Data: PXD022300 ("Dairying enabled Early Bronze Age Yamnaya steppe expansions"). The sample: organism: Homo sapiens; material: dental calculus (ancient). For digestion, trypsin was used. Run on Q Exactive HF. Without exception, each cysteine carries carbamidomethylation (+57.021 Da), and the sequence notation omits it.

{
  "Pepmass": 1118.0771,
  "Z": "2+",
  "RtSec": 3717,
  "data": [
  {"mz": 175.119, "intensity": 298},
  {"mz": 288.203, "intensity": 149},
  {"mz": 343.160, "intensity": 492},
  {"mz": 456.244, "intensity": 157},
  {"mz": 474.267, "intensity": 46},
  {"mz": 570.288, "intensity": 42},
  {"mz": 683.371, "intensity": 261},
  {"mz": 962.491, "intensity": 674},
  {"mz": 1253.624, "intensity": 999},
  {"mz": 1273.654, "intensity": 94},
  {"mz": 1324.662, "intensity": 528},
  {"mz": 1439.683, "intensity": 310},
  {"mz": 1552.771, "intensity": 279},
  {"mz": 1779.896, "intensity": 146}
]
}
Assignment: DVQINLLDAPGHPEYVGELR
P(correct): 99%
Modified residues: none | Precursor error: +2.9 ppm | Matched intensity: 100% | Bonds covered: 11 of 19 | Measured neutral mass: 2234.140 Da
Assignments: 175.119 y1 | 288.203 y2 | 474.267 y4 | 962.491 y8 | 1253.624 y11 | 1324.662 y12 | 1439.683 y13 | 1552.771 y14 | 1779.896 y16 | 343.160 b3 | 456.244 b4 | 570.288 b5 | 683.371 b6 | 1273.654 b12